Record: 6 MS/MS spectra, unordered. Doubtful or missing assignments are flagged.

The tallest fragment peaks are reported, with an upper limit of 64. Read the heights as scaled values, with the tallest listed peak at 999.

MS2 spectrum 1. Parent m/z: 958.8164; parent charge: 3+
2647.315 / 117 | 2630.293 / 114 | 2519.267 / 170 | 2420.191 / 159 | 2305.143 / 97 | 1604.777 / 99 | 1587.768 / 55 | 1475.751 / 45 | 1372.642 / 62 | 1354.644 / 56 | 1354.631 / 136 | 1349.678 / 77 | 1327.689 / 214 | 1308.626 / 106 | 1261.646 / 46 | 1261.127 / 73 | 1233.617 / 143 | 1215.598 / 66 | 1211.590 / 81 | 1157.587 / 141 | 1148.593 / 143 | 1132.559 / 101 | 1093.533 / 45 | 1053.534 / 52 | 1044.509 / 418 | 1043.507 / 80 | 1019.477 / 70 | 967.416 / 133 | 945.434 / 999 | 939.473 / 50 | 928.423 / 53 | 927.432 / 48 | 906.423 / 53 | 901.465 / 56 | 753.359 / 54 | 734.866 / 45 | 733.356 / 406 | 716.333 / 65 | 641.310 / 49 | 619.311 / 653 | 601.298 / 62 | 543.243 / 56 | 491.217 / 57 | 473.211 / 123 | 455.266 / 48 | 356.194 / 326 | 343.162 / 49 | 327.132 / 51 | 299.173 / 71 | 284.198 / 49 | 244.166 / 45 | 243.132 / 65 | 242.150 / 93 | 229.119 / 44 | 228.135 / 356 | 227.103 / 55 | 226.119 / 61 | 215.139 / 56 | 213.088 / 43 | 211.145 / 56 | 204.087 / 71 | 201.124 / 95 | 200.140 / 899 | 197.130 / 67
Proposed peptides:
1. NIQVDEANLLTWQGLIVPDNPPYDK, carrying a sodium ion in place of a proton (+21.982 Da) at an undetermined site (0.90)
Source protein: Ubiquitin-conjugating enzyme E2 L3 (Ube2l3, P68037)
Ion assignments: 197.130 (internal VP); 200.140 (a2); 213.088 (internal PD); 215.139 (internal LT); 228.135 (b2); 242.150 (internal IQ); 284.198 (internal GLI); 299.173 (internal ANL); 327.132 (internal PDN); 343.162 (internal QVD); 356.194 (b3); 455.266 (b4); 473.211 (y8++); 601.298 (y5-H2O); 619.311 (y5); 716.333 (y6-NH3); 733.356 (y6); 927.432 (y8-H2O); 928.423 (y8-NH3); 945.434 (y8); 1019.477 (b9); 1044.509 (y9); 1132.559 (b10); 1157.587 (y10); 1215.598 (b11-H2O); 1233.617 (b11); 1327.689 (y12); 1587.768 (b14-NH3); 1604.777 (b14); 2305.143 (y20); 2420.191 (y21); 2519.267 (y22); 2630.293 (y23-NH3); 2647.315 (y23)

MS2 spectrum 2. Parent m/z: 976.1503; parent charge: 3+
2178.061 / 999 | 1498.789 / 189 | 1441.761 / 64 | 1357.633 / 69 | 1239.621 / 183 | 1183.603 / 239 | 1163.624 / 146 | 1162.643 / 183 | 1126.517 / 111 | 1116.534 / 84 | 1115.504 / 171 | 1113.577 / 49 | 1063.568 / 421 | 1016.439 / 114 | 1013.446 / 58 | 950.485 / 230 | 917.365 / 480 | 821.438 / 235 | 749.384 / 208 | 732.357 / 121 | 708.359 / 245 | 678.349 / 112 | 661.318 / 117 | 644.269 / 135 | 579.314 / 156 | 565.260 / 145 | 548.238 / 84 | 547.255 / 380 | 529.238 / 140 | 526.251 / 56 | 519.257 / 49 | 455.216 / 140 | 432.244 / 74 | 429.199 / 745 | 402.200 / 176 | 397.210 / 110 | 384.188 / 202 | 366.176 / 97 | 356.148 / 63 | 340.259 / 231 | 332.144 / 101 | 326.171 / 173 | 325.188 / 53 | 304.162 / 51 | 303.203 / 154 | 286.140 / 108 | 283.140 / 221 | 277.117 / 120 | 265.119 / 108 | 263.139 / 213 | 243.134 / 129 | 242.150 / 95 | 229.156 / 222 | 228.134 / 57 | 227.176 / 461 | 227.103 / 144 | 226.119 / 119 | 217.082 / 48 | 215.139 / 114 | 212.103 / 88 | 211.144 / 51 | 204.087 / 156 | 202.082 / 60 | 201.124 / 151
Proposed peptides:
1. [Carbamidomethyl]-GSVTYIAPPGNYDASDVVLELEFEGVK (0.60)
Ion assignments: 201.124 (internal VT); 202.082 (b2); 215.139 (internal LE-CO); 229.156 (y2-NH3); 243.134 (internal LE); 265.119 (internal TY); 277.117 (internal EF); 283.140 (b3-H2O); 286.140 (internal EGV); 303.203 (y3); 366.176 (internal PPGN); 384.188 (b4-H2O); 402.200 (b4); 432.244 (y4); 529.238 (internal PPGNY); 547.255 (b5-H2O); 565.260 (b5); 579.314 (y5); 644.269 (internal PPGNYD); 678.349 (b6); 708.359 (y6); 749.384 (b7); 821.438 (y7); 950.485 (y8); 1063.568 (y9); 1116.534 (y21-NH3++); 1162.643 (y10); 2178.061 (y20)

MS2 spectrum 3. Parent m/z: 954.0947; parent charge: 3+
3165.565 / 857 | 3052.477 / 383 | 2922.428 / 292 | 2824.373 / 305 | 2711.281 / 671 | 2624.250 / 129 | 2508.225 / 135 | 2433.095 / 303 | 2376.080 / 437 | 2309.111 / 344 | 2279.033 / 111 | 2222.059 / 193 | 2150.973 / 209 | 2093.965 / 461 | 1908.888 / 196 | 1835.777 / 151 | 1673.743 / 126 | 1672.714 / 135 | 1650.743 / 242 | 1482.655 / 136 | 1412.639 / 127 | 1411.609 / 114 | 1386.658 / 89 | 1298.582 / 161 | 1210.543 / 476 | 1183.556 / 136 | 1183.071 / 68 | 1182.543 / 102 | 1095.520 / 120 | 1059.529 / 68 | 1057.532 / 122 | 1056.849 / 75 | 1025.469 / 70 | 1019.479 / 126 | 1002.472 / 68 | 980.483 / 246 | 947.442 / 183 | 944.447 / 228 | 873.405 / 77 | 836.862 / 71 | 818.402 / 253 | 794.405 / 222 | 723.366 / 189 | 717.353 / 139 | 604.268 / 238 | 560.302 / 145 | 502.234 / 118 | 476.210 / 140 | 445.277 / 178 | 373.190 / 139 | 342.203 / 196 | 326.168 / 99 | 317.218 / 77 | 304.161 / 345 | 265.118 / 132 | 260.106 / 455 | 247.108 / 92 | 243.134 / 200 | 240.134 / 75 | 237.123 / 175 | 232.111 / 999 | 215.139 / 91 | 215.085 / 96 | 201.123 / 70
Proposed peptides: unknown

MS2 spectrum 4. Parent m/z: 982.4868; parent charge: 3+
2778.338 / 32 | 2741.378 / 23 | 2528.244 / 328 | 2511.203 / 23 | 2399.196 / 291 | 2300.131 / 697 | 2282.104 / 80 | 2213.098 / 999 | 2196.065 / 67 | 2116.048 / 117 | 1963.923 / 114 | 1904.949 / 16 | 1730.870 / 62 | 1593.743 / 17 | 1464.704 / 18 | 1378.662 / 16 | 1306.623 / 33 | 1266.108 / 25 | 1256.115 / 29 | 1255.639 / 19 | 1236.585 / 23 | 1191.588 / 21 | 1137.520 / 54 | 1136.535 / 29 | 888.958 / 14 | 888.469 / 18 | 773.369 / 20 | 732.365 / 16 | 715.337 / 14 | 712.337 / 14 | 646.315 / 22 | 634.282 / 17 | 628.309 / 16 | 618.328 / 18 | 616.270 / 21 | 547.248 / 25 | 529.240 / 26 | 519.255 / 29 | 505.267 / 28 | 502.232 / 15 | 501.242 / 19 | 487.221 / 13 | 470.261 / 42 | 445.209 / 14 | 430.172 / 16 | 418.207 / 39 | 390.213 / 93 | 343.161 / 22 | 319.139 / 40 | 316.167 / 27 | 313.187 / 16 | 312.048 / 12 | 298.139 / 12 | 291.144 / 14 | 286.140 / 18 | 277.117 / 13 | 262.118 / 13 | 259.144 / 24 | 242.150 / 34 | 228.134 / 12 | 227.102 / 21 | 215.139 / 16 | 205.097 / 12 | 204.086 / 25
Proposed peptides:
1. GFGGVQ[Deamidated]VSPPNENVVVHNPSRPWWER (0.90)
Formula: C133H193N39O38; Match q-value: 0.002
Ion assignments: 205.097 (b2); 262.118 (b3); 286.140 (internal GVQ[Deamidated]); 291.144 (a4); 313.187 (internal NVV); 319.139 (b4); 343.161 (internal ENV); 390.213 (a5); 418.207 (b5); 519.255 (a6); 529.240 (b6-H2O); 547.248 (b6); 618.328 (a7); 628.309 (b7-H2O); 646.315 (b7); 715.337 (b8-H2O); 732.365 (y11++); 773.369 (y5); 1191.588 (y20-NH3++); 1256.115 (y21-NH3++); 1464.704 (b15-H2O); 1904.949 (y15); 2116.048 (y17); 2196.065 (y18-NH3); 2213.098 (y18); 2282.104 (y19-H2O); 2300.131 (y19); 2399.196 (y20); 2511.203 (y21-NH3); 2528.244 (y21); 2741.378 (y24)

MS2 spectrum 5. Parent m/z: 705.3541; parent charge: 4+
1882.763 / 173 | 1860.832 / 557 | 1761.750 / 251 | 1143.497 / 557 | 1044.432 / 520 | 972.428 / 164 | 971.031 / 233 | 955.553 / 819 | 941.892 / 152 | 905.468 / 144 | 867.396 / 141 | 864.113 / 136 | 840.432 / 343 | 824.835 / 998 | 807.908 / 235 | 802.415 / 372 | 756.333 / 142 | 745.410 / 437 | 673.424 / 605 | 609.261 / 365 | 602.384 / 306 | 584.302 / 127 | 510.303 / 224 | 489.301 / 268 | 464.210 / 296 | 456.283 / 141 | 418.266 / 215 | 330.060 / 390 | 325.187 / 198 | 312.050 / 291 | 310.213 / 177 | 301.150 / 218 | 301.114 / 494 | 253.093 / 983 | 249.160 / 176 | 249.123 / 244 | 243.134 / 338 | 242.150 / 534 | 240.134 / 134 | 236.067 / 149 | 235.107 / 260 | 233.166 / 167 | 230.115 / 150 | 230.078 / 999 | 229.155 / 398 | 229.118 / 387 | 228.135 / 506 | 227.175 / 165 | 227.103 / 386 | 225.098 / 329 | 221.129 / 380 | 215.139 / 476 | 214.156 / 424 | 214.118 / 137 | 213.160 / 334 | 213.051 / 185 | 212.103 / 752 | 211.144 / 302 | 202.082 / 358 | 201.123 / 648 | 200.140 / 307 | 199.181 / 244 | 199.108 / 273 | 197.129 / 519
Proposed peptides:
1. NDANPETHAFVTSPEIVTALAIAGTLK with a calcium ion in place of two protons (+37.947 Da) (unlocalised) (0.40)
Ion assignments: 201.123 (y4-NH3++); 202.082 (a2); 212.103 (internal AGT-H2O); 213.051 (b2-NH3); 230.078 (b2); 230.115 (internal AGT); 242.150 (internal IAG); 301.114 (b3); 418.266 (y4); 489.301 (y5); 602.384 (y6); 673.424 (y7); 824.835 (b15++); 972.428 (b18-H2O++); 1761.750 (b16); 1860.832 (b17)

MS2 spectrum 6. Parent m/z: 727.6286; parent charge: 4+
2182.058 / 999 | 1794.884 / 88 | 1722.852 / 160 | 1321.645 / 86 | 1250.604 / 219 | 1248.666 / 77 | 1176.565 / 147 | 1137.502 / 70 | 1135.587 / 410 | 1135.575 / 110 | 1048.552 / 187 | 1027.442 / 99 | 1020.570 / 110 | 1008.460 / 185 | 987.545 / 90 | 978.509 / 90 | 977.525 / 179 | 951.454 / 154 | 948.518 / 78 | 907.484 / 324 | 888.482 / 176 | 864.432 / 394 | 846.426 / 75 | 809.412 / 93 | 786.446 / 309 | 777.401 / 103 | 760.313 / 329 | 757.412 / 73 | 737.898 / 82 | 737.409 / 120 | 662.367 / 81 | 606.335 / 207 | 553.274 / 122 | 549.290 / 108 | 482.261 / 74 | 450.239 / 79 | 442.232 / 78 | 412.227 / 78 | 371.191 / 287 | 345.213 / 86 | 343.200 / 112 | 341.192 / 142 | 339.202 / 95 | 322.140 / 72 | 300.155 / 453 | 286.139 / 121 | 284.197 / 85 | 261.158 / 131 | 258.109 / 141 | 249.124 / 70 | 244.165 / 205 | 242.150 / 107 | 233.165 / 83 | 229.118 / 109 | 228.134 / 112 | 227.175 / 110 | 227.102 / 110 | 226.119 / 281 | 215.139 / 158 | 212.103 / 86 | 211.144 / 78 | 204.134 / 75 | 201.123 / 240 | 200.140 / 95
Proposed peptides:
1. IADALASAAGHLDDLPGALSALSDLHAH[Carbamidomethyl]K (0.60)
2. IADALASAAGHLDDLPGALSALSDLHAHK[Carbamidomethyl] (0.15)
Ion assignments for the leading candidate: 226.119 (internal PGA); 242.150 (internal GAL); 258.109 (internal ADA); 300.155 (b3); 339.202 (internal LPGA); 341.192 (y2); 343.200 (a4); 371.191 (b4); 412.227 (y3); 549.290 (y4); 662.367 (y5); 777.401 (y6); 864.432 (y7); 977.525 (y8); 978.509 (b11); 1048.552 (y9); 1135.587 (y10); 1248.666 (y11); 1321.645 (b14)

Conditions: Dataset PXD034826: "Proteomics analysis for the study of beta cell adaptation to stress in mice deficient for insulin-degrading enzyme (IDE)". Species of origin: Mus musculus. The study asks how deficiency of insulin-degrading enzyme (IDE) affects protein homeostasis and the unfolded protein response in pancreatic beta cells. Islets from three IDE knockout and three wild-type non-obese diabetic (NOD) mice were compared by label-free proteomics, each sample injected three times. Digested with trypsin. The spectra were recorded on timsTOF. Processing: isotope clusters collapsed and converted to charge 1; other peaks left as measured.